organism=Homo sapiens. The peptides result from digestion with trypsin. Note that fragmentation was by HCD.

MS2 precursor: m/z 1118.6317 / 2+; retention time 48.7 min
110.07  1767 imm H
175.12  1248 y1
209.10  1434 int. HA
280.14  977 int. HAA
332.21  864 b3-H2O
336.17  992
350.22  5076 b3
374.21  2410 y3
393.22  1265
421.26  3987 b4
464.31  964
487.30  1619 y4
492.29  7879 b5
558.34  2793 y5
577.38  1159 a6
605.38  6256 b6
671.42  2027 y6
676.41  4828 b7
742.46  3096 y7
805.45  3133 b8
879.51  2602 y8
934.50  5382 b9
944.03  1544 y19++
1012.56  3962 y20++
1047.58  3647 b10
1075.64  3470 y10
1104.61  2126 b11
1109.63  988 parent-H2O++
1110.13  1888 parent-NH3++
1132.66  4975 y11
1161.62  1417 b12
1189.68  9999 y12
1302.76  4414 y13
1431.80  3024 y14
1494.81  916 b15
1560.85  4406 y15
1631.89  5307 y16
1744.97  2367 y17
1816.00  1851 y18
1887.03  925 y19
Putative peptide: LVHAALAEELGGPVHALAIQAR
Confidence: 0.99
Mods: none | Chemical formula: C100H166N30O28 | Precursor mass error: +0.0 ppm | Explained intensity: 97% | From protein: BolA-like protein 1 (BOLA1, Q9Y3E2) | Species: Homo sapiens | Measured neutral mass: 2235.249 Da